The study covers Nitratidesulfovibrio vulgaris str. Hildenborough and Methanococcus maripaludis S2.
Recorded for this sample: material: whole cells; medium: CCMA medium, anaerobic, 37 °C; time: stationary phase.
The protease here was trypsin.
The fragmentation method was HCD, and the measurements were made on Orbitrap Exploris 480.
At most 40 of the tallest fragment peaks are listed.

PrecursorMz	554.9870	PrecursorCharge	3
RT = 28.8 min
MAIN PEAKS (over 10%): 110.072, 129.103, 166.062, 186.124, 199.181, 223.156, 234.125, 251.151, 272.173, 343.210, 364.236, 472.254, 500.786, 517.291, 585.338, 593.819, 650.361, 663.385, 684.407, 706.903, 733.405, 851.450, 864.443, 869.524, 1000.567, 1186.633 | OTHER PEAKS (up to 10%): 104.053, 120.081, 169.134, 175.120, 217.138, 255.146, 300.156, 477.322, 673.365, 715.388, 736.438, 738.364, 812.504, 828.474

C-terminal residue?
The residue is arginine (R).

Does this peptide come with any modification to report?
No.

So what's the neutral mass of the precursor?
Mass (neutral) 1661.939 Da, computed as (m/z − 1.00728) × 3.

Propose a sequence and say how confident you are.
LHILGEMGKVLEAPR 99%

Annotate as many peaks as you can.
251.151 [b2+], 585.338 [y5+], 706.903 [y13++], 684.407 [y6+], 650.361 [y12++], 517.291 [y14+++], 364.236 [b3+], 593.819 [y11++], 472.254 [y4+], 223.156 [a2+], 869.524 [y8+], 343.210 [y3+], 110.072 [imm(H)], 186.124 [int. GK], 1186.633 [y11+], 500.786 [y9++], 1000.567 [y9+], 663.385 [b6+], 272.173 [y2+], 851.450 [b8+], 104.053 [imm(M)], 812.504 [y7+], 255.146 [y2-NH3+], 175.120 [y1+], 300.156 [int. LGE], 477.322 [b4+]